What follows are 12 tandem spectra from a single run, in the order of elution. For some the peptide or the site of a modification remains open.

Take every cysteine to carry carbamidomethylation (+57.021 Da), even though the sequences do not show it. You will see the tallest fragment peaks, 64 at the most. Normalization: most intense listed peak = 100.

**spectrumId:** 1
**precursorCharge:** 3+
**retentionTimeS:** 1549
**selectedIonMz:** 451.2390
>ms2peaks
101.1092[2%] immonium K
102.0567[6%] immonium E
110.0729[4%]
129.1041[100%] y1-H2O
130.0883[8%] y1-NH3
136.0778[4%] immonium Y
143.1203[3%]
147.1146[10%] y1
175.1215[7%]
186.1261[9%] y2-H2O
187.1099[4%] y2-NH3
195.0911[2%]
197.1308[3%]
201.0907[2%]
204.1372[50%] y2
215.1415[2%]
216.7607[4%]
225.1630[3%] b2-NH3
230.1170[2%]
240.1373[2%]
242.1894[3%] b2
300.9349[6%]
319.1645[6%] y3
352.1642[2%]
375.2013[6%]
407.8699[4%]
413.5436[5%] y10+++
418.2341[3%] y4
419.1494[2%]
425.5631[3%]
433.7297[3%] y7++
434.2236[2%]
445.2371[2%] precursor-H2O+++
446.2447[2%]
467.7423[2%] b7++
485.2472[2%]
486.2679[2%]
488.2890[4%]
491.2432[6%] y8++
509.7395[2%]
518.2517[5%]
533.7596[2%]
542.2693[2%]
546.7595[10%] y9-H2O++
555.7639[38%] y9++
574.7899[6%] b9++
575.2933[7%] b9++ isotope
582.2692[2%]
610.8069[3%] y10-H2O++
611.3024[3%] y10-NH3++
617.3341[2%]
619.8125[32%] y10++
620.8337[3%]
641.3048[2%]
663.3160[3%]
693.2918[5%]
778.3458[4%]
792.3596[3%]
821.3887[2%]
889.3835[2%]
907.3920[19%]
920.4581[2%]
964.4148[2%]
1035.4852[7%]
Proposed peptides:
  LKEDRYEVDGK (prob. 99%)

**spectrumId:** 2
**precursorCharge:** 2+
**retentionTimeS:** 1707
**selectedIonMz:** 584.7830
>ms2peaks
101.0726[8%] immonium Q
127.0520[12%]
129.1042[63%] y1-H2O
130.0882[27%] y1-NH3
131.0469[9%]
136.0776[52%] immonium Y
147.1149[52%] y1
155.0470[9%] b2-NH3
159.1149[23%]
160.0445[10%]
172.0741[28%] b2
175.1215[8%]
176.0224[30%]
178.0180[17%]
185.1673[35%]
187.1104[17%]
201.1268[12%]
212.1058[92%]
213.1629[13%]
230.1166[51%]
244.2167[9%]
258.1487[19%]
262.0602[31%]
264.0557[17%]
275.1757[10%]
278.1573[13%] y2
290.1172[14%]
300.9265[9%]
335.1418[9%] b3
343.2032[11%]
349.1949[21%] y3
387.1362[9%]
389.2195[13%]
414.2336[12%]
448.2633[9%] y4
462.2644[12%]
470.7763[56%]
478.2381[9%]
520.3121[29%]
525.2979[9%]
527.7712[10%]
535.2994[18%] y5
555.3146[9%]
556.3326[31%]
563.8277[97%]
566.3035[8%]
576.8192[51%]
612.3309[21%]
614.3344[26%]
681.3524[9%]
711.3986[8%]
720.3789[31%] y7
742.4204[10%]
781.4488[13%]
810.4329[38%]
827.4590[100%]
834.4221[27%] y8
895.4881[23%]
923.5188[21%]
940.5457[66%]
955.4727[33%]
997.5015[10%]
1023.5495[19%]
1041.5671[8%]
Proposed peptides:
  GNYNGQSVAMK (prob. 99%)

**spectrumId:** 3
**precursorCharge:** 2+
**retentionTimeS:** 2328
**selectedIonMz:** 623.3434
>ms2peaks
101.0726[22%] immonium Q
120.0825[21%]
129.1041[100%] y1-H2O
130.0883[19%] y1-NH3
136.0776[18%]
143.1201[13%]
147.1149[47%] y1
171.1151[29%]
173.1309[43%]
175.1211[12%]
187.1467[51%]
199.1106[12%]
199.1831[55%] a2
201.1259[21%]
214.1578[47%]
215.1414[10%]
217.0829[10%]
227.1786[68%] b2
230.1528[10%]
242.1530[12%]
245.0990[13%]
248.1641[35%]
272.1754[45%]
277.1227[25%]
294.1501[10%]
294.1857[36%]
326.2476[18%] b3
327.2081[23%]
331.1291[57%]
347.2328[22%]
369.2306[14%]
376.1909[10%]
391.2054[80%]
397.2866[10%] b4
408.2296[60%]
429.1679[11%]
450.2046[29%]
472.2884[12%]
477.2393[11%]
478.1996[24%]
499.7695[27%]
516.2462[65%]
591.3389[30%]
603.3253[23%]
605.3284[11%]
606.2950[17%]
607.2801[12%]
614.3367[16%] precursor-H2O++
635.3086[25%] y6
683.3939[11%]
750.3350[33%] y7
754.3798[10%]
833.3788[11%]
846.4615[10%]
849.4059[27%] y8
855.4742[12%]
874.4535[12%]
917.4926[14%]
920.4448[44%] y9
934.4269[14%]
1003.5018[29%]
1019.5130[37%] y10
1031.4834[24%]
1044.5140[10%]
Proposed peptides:
  ILVAVDGSEQSK (prob. 90%)
Likely interfering peptide: TIPTDDPEVMK (2+), giving b2 at 215.1414, y5 at 603.3253, y7 at 833.3788, y8 at 934.4269, y9 at 1031.4834

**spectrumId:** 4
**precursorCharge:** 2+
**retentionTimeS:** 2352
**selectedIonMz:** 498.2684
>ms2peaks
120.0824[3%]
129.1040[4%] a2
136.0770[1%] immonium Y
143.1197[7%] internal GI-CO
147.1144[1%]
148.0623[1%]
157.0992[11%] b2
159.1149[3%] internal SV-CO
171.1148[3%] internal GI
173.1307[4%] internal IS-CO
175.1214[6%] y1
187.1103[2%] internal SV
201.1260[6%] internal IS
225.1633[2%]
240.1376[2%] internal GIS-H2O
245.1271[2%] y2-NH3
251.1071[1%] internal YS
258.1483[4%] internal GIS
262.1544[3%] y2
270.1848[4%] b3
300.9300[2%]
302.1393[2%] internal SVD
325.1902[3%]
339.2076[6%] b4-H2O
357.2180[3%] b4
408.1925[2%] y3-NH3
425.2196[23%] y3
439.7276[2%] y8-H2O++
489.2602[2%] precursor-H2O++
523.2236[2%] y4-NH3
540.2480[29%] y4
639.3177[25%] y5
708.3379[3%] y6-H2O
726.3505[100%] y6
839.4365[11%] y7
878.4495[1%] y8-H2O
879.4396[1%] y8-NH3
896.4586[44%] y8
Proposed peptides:
  VGISVDYSR (prob. 99%)

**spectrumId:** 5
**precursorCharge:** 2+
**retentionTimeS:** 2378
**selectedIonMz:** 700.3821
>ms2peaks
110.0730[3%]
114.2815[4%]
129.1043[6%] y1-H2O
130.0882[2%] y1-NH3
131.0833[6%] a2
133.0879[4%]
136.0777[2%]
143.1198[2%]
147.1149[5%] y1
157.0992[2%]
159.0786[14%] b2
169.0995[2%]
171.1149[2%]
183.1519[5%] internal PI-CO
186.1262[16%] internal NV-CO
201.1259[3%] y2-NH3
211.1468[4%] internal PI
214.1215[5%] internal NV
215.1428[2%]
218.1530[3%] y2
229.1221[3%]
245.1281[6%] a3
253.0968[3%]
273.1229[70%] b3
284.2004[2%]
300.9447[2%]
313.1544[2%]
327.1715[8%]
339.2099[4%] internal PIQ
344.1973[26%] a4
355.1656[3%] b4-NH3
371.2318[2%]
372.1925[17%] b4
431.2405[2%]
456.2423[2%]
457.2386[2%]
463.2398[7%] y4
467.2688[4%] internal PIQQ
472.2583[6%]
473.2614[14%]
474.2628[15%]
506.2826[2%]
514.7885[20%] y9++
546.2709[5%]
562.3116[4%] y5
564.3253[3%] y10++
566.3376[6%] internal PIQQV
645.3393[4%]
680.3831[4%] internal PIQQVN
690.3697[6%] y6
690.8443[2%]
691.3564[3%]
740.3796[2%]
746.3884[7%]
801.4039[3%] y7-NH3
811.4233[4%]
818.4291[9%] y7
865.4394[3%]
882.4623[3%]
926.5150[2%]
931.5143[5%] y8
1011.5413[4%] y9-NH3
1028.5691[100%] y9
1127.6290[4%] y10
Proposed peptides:
  SANVPIQQVNMAK (prob. 99%)

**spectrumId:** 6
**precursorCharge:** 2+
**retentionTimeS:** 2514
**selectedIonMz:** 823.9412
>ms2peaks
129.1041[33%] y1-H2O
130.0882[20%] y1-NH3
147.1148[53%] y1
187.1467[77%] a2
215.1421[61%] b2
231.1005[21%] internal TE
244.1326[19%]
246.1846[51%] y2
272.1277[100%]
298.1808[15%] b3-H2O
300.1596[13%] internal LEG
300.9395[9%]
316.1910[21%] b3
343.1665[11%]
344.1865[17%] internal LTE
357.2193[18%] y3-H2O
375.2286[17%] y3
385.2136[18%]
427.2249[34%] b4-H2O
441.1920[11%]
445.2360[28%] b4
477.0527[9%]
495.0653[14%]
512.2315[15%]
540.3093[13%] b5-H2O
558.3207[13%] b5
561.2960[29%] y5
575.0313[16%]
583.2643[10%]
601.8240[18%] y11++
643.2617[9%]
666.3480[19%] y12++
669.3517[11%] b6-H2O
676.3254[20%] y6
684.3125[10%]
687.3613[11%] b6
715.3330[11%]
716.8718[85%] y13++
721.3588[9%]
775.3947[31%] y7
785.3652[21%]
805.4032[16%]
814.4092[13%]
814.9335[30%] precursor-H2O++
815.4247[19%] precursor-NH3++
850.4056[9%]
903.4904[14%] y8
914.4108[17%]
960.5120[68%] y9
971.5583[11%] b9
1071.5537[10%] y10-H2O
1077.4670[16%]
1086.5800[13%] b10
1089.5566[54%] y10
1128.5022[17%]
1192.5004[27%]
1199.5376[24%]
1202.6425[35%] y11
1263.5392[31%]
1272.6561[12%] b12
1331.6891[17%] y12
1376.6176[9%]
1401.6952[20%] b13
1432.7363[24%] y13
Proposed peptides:
  TLTELEGKVDADEVK (prob. 99%)
Likely interfering peptide: DGVIADYETTAAM(ox)M(ox)K (2+), giving b3 at 272.1277, b4 at 385.2136, y3 at 441.1920, y4 at 512.2315, y5 at 583.2643, y6 at 684.3125, y7 at 785.3652, y8 at 914.4108, y9 at 1077.4670, y10 at 1192.5004, y11 at 1263.5392, y12 at 1376.6176

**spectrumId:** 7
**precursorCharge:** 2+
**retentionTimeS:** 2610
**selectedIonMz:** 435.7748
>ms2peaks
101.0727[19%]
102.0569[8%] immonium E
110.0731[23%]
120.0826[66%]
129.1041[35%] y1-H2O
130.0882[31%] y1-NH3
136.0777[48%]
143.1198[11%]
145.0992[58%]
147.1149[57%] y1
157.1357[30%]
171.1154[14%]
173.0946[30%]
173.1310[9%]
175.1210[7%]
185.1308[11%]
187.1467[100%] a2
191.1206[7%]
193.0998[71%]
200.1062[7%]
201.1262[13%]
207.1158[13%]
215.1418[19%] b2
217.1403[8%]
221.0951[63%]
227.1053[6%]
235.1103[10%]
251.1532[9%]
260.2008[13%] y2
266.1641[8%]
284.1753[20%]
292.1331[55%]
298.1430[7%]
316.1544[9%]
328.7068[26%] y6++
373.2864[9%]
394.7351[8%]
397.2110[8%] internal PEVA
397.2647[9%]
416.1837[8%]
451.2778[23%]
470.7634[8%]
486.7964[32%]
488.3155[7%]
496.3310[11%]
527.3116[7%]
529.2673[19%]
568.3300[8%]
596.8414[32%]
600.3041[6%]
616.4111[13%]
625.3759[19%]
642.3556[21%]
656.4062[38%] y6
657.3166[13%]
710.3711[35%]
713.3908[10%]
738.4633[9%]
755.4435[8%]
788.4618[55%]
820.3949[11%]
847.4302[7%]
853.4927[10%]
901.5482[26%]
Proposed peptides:
  TLPEVALK (prob. 90%)
Likely interfering peptide: IGYALGDKDIIK (3+), giving b2 at 171.1154, y3 at 373.2864, y4 at 488.3155, y5 at 616.4111, y7 at 788.4618, y8 at 901.5482

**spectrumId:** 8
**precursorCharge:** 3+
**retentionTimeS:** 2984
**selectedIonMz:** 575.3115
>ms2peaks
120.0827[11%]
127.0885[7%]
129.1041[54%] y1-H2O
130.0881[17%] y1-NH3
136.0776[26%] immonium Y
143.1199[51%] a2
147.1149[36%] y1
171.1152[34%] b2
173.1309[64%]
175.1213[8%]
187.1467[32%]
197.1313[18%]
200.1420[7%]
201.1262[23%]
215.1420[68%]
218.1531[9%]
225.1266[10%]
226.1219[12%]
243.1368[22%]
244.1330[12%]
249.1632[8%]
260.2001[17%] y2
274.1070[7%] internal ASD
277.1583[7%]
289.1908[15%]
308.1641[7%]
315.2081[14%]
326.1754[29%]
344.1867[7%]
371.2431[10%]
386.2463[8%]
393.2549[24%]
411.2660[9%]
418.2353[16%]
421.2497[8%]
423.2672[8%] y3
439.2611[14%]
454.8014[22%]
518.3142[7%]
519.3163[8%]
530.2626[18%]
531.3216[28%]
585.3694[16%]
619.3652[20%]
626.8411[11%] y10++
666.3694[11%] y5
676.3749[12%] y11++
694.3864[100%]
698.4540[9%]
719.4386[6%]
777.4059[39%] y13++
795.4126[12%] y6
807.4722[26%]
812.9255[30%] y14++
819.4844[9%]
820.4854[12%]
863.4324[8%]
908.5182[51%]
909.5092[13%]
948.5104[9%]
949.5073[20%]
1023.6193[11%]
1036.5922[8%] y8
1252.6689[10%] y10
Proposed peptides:
  VASDVSEKIEGWYLK (prob. 99%)
Likely interfering peptide: ELTIYIEAAK (2+), giving y2 at 218.1531, b2 at 243.1368, y3 at 289.1908, b3 at 344.1867, y4 at 418.2353, y5 at 531.3216, y6 at 694.3864, y7 at 807.4722, y8 at 908.5182

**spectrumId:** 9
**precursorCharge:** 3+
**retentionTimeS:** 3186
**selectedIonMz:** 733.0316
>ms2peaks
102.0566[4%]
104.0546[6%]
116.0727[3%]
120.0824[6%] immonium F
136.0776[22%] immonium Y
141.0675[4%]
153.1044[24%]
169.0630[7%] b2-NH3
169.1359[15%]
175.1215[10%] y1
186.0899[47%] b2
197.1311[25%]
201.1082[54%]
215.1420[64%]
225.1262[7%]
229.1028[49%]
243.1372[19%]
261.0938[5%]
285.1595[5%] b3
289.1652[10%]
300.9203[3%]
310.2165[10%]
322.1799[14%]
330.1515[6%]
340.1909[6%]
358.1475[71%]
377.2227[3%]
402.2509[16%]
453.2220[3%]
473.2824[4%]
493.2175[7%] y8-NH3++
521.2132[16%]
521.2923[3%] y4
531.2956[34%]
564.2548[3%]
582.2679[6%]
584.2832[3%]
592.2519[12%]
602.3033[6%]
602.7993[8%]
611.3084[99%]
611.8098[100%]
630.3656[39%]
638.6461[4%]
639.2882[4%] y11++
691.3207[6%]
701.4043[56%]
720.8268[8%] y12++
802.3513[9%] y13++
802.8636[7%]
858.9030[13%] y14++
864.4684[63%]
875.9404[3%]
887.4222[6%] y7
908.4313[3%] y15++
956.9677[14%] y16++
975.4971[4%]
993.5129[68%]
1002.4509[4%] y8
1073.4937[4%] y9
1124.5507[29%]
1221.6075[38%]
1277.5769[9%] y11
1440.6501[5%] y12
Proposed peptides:
  ANVPVLYYGFADHNDFQAR (prob. 99%)
Likely interfering peptide: ELPMEYAVELNR (2+), giving b2 at 243.1372, y2 at 289.1652, b3 at 340.1909, y3 at 402.2509, y4 at 531.2956, y5 at 630.3656, y6 at 701.4043, y7 at 864.4684, y8 at 993.5129, y9 at 1124.5507, y10 at 1221.6075

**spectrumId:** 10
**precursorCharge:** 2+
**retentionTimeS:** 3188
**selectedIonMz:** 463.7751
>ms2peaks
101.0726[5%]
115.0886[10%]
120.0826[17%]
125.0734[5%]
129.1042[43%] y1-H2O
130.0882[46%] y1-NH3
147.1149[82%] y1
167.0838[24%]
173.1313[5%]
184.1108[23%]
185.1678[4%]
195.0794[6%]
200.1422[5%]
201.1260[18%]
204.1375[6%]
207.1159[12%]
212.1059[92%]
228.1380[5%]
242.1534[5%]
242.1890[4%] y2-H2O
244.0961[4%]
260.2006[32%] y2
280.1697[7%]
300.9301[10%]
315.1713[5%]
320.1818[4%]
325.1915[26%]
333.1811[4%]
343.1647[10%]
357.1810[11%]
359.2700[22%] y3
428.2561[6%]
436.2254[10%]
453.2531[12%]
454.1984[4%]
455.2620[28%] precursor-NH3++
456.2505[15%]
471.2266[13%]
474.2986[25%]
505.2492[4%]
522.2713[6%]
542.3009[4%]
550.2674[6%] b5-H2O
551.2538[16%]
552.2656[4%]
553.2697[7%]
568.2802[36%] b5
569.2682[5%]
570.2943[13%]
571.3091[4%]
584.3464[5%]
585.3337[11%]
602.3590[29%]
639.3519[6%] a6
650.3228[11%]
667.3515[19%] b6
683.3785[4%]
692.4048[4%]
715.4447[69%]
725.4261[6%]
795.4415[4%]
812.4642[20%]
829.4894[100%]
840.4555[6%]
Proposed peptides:
  THSLEVLK (prob. 80%)
  another sequence or form (prob. 20%)

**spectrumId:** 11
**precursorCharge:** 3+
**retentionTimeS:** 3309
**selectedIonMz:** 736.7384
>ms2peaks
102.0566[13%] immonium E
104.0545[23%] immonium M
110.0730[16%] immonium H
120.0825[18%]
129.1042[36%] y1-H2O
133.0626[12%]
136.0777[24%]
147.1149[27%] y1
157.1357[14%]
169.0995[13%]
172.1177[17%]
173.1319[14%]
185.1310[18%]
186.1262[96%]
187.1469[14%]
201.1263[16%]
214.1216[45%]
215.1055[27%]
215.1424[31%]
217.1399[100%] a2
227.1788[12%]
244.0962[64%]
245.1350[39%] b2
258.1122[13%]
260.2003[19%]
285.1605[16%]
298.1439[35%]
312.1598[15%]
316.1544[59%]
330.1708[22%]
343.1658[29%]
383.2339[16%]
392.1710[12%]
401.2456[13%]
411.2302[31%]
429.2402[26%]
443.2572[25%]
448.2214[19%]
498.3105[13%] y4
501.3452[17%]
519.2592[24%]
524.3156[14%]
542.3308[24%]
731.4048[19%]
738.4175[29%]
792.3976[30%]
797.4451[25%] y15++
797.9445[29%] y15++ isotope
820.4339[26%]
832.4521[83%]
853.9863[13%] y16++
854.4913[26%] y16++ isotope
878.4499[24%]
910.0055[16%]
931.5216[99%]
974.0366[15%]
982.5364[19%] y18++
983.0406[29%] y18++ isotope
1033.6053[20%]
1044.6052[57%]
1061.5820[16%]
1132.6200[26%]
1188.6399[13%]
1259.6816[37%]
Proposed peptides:
  MLEQLSGTTHEVLTAVHLTK (prob. 90%)
Likely interfering peptide: VDTLLVTDDAGILK (2+), giving b2 at 215.1055, y2 at 260.2003, b3 at 316.1544, b4 at 429.2402, y5 at 501.3452, y7 at 731.4048, y8 at 832.4521, y9 at 931.5216, y10 at 1044.6052

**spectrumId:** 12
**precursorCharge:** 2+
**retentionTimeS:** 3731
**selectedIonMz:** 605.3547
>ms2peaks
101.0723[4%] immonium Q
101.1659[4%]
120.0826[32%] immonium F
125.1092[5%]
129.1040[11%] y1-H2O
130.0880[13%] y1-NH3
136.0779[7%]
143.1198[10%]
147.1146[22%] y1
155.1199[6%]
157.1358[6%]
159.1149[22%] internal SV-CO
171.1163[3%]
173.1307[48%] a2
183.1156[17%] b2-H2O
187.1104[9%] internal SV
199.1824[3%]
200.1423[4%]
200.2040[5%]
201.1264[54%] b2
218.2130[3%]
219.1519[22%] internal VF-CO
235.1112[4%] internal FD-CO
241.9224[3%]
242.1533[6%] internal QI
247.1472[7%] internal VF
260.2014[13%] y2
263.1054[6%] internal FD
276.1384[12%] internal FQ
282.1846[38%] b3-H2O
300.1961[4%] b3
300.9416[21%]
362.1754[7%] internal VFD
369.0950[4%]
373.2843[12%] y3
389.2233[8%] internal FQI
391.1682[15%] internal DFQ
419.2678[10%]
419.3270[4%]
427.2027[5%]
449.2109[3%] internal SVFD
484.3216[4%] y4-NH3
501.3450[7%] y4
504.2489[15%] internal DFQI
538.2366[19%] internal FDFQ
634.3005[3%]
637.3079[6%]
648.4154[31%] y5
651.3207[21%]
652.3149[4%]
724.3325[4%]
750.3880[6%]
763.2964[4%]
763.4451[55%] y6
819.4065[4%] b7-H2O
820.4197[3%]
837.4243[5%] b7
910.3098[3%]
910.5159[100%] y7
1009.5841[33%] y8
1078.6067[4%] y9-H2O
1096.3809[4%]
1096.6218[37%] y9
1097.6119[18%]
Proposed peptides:
  LSVFDFQIIK (prob. 99%)

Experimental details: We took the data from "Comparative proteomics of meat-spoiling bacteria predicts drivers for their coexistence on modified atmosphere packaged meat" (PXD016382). Conditions of this sample: material: bacterial cells; medium: meat simulation medium; time: exponential growth phase. Enzyme: trypsin. Data were collected with HCD fragmentation on Q Exactive HF-X.